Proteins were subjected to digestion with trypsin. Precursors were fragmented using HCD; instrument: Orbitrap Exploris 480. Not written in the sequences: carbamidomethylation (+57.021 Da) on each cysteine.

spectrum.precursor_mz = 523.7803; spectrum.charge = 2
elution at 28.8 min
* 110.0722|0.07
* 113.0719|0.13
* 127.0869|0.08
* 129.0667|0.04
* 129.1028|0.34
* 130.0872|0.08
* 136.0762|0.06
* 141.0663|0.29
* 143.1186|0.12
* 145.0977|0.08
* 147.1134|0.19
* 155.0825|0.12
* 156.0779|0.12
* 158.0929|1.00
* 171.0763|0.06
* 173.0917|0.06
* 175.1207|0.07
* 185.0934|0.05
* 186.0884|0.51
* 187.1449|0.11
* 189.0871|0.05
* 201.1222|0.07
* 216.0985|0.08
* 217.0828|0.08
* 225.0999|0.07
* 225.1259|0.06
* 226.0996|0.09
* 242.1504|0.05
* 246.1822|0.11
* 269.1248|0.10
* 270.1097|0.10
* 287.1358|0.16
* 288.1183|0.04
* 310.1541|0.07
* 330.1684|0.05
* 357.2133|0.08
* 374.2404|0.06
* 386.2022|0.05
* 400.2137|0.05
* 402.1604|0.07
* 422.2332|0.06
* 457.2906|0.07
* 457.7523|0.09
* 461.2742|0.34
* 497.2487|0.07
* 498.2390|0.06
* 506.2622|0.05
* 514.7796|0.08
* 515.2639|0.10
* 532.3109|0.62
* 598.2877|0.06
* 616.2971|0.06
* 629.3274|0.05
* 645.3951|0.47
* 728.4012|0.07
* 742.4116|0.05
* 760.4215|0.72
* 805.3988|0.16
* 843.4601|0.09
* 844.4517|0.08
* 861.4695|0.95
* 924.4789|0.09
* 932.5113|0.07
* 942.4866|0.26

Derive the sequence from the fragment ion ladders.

Taking the precursor at m/z 523.7803 with its charge of 2+, we get a neutral mass of 1045.546 Da.

y series, read from the C-terminus, starting from water plus a proton (19.018):
y1 147.1134: +128.0956 = K
y2 246.1822: +99.0688 = V
y3 374.2404: +128.0582 = Q
y4 461.2742: +87.0338 = S
y5 532.3109: +71.0367 = A
y6 645.3951: +113.0842 = L/I
y7 760.4215: +115.0264 = D
y8 861.4695: +101.0480 = T
y9 932.5113: +71.0418 = A
MH+ - last y ion: 114.04 = N

Stepping through the b ions from the N-terminus, beginning from a proton (1.007):
b2 186.0884: +185.0811 = a mass that would fit A + N, or G + Q
b3 287.1358: +101.0474 = T
b4 402.1604: +115.0246 = D

Matched peptide: NATDIASQVK. Calculated mass: 1045.540 Da. The ladders do not distinguish L from I.

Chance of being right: 99%
Peak annotations: 129.1028 y(1)-18, 130.0872 y(1)-17, 145.0977 internal AT-28, 147.1134 y(1), 155.0825 internal AT-18, 158.0929 a(2), 173.0917 internal AT, 186.0884 b(2), 189.0871 internal TD-28, 216.0985 internal SQ, 217.0828 internal TD, 246.1822 y(2), 269.1248 b(3)-18, 270.1097 b(3)-17, 287.1358 b(3), 288.1183 internal ATD, 330.1684 internal TDI, 357.2133 y(3)-17, 374.2404 y(3), 386.2022 internal ASQV, 402.1604 b(4), 422.2332 y(8)-18^2, 457.7523 y(9)-18^2, 461.2742 y(4), 515.2639 precursor-17^2, 532.3109 y(5), 645.3951 y(6), 742.4116 y(7)-18, 760.4215 y(7), 843.4601 y(8)-18, 844.4517 y(8)-17, 861.4695 y(8), 932.5113 y(9)